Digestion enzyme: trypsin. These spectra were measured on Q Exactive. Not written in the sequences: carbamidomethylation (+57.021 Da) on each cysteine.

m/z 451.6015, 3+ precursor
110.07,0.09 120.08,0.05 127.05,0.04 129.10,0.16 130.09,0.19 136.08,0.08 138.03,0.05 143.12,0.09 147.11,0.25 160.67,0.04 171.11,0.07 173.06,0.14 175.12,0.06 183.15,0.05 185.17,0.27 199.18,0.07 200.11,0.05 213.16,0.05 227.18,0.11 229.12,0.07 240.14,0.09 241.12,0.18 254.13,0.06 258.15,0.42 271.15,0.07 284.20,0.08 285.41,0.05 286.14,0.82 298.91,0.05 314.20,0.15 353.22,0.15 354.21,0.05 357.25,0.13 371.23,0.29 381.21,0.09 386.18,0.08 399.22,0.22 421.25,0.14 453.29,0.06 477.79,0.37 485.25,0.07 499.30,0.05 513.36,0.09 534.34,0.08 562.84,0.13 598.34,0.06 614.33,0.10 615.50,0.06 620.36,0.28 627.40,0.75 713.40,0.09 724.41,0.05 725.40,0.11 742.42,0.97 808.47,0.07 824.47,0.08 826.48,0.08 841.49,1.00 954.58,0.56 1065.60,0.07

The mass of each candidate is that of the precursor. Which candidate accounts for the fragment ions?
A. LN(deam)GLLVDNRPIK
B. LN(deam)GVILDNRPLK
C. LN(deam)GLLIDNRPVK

LN(deam)GLLVDNRPIK (A).

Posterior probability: 99%
Peak labels:
147.11 → y1
357.25 → y3
513.36 → y4
627.40 → y5
314.20 → y5++
742.42 → y6
841.49 → y7
421.25 → y7++
954.58 → y8
477.79 → y8++
562.84 → y10++
620.36 → y11++
229.12 → b2
286.14 → b3
399.22 → b4
129.10 → y1-H2O
130.09 → y1-NH3
724.41 → y6-H2O
725.40 → y6-NH3
824.47 → y7-NH3
381.21 → b4-H2O
258.15 → a3
371.23 → a4
143.12 → int. GL-CO
171.11 → int. GL
173.06 → int. N(deam)G
185.17 → int. LV-CO
199.18 → int. LL-CO
213.16 → int. LV
227.18 → int. LL
271.15 → int. NR
284.20 → int. GLL
386.18 → int. DNR
485.25 → int. VDNR